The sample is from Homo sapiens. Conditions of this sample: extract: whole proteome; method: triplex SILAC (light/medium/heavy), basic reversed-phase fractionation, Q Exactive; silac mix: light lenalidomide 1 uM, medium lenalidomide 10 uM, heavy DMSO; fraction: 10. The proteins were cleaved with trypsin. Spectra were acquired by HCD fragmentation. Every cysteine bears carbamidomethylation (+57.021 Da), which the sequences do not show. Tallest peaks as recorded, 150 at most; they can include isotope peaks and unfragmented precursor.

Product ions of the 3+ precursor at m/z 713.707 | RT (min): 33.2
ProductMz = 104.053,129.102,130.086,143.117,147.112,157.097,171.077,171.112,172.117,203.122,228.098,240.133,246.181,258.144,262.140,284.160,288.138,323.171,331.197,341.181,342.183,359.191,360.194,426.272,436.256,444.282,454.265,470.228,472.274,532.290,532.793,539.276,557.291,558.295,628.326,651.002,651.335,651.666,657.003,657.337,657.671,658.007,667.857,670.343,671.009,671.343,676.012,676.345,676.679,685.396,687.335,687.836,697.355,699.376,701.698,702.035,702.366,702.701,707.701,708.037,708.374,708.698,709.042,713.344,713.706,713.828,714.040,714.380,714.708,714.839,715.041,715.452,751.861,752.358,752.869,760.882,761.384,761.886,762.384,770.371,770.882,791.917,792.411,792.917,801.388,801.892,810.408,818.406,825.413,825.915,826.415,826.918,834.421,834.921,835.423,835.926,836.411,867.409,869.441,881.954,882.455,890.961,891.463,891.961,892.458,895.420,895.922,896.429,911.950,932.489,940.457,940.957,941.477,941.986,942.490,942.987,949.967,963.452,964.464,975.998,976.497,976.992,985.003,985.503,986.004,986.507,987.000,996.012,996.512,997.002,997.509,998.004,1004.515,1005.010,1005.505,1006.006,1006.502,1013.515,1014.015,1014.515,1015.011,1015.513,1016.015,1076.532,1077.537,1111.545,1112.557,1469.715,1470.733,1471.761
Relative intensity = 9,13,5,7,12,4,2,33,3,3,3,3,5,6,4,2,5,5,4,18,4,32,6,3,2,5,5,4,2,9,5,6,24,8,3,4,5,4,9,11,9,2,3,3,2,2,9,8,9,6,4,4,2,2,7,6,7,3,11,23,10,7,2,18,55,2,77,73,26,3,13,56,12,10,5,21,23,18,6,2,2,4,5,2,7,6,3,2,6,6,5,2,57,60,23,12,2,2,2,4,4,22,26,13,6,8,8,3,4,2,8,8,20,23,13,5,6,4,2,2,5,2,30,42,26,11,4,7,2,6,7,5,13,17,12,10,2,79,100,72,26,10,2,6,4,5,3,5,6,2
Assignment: IGSTIFGERDYSKKPTPDK (0.99)
Modified residues: none
Molecular formula: C95H151N25O31
Backbone bonds with an ion: 13 of 18
Protein match: Pyridoxal phosphate homeostasis protein (PLPBP, O94903)
Location: 242-260
Observed mass: 2138.099 Da
Explained peaks:
m/z 1014.015: y18 2+ 13C
m/z 1013.515: y18 2+
m/z 714.040: precursor 3+ 13C
m/z 714.380: precursor 3+ 13C2
m/z 1014.515: y18 2+ 13C2
m/z 834.921: y14 2+ 13C
m/z 834.421: y14 2+
m/z 713.706: precursor 3+
m/z 985.503: y17 2+ 13C
m/z 171.112: b2
m/z 359.191: b4
m/z 985.003: y17 2+
m/z 986.004: y17 2+ 13C2
m/z 891.463: b16 2+ 13C
m/z 714.708: precursor 3+ 13C3
m/z 1015.011: y18 2+ 13C3
m/z 557.291: y5
m/z 708.037: precursor-NH3 3+
m/z 835.423: y14 2+ 13C2
m/z 761.384: y13 2+ 13C
m/z 941.986: y16 2+ 13C
m/z 890.961: b16 2+
m/z 760.882: y13 2+
m/z 941.477: y16 2+
m/z 341.181: b4-H2O
m/z 761.886: y13 2+ 13C2
m/z 1005.010: y18-H2O 2+ 13C
m/z 891.961: b16 2+ 13C2
m/z 129.102: y1-H2O
m/z 1004.515: y18-H2O 2+
m/z 942.490: y16 2+ 13C2
m/z 147.112: y1
m/z 835.926: y14 2+ 13C3
m/z 1005.505: y18-H2O 2+ 13C2
m/z 707.701: precursor-H2O 3+
m/z 986.507: y17 2+ 13C3
m/z 657.337: y17 3+ 13C
m/z 1006.006: y18-H2O 2+ 13C3
m/z 708.374: precursor-NH3 3+ 13C
m/z 532.290: y9 2+
m/z 657.003: y17 3+
m/z 657.671: y17 3+ 13C2
m/z 676.012: y18 3+
m/z 676.679: y18 3+ 13C2
m/z 676.345: y18 3+ 13C
m/z 558.295: y5 13C
m/z 143.117: a2
m/z 997.509: b18 2+ 13C
m/z 762.384: y13 2+ 13C3
m/z 1076.532: b10
m/z 892.458: b16 2+ 13C3
m/z 360.194: b4 13C
m/z 539.276: y5-H2O
m/z 685.396: y6
m/z 825.915: y14-H2O 2+ 13C
m/z 825.413: y14-H2O 2+
m/z 997.002: b18 2+
m/z 258.144: b3
m/z 130.086: y1-NH3
m/z 532.793: y9 2+ 13C
m/z 826.415: y14-H2O 2+ 13C2
m/z 942.987: y16 2+ 13C3
m/z 998.004: b18 2+ 13C2
m/z 444.282: a5
m/z 454.265: b5-H2O
m/z 976.497: y17-NH3 2+
m/z 262.140: y2
m/z 1077.537: b10 13C
m/z 881.954: b16-H2O 2+
m/z 882.455: b16-H2O 2+ 13C
m/z 791.917: b14 2+
m/z 331.197: a4
m/z 342.183: b4-H2O 13C
m/z 172.117: b2 13C
m/z 667.857: y11 2+
m/z 240.133: b3-H2O
m/z 976.992: y17-NH3 2+ 13C
m/z 826.918: y14-H2O 2+ 13C3
m/z 658.007: y17 3+ 13C3
m/z 472.274: b5
m/z 932.489: y16-H2O 2+
m/z 975.998: y17-H2O 2+